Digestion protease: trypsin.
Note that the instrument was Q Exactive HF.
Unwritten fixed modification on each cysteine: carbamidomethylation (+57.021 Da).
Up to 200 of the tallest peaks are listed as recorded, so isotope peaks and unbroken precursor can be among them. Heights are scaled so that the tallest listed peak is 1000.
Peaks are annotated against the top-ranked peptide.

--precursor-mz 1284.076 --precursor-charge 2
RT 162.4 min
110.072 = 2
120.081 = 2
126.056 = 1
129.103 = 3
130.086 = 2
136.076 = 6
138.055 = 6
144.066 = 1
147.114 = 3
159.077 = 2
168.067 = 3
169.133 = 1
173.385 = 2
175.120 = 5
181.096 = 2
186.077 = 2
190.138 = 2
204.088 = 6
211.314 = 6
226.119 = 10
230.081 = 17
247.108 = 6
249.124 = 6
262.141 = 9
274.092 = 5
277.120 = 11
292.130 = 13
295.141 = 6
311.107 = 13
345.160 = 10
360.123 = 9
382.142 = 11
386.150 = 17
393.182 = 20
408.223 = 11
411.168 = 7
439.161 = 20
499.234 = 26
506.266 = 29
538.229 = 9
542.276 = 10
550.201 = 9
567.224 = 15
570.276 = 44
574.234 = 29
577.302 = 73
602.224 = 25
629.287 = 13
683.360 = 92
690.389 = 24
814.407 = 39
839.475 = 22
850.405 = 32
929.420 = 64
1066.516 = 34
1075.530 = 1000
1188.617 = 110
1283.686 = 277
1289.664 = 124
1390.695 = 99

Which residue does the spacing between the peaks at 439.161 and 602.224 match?
Between the peaks lies a gap of 163.063, matching tyrosine (Y), for which the residue mass is 163.063.

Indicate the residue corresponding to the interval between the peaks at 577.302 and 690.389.
The step is 113.087; leucine or isoleucine (L/I) has residue mass 113.084 and matches it.

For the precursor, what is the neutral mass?
A neutral mass of 2566.137 Da follows from (m/z − 1.00728) × 2.

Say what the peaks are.
| m/z | ion |
|---|---|
| 147.114 | y1 +K |
| 262.141 | y2 +D |
| 393.182 | y3 +M |
| 506.266 | y4 +L |
| 577.302 | y5 +A |
| 690.389 | y6 +I |
| 850.405 | y7 +C |
| 1075.530 | y9 +PQ |
| 1188.617 | y10 +L |
| 1289.664 | y11 +T |
| 1390.695 | y12 +T |
| 311.107 | b2 +YM[Oxidation] |
| 382.142 | b3 +A |
| 439.161 | b4 +G |
| 602.224 | b5 +Y |
| 129.103 | y1-H2O |
| 130.086 | y1-NH3 |
| 247.108 | b2-CH4SO |
| 538.229 | b5-CH4SO |
| 411.168 | a4 |
| 574.234 | a5 |
| 226.119 | int(PQ) |
| 292.130 | int(YQ) |
| 345.160 | int(CIA) |
| 386.150 | int(PQC) |
| 499.234 | int(LPQC) |
| 570.276 | int(PQCIA) |
| 683.360 | int(PQCIAL) |
| 136.076 | imm Y |

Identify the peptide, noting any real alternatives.
YM[Oxidation]AGYQCTDATTLPQCIALMDK
Assignment confidence: high

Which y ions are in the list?
y1, y2, y3, y4, y5, y6, y7, y9, y10, y11 and y12.

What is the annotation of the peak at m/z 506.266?
At m/z 506.266: y4, corresponding to the last 4 residues (LMDK), charge 1+.

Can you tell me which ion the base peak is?
The signal at m/z 1075.530 corresponds to y9, namely the last 9 residues (PQCIALMDK), charge 1+.

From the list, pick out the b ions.
b2, b3, b4 and b5.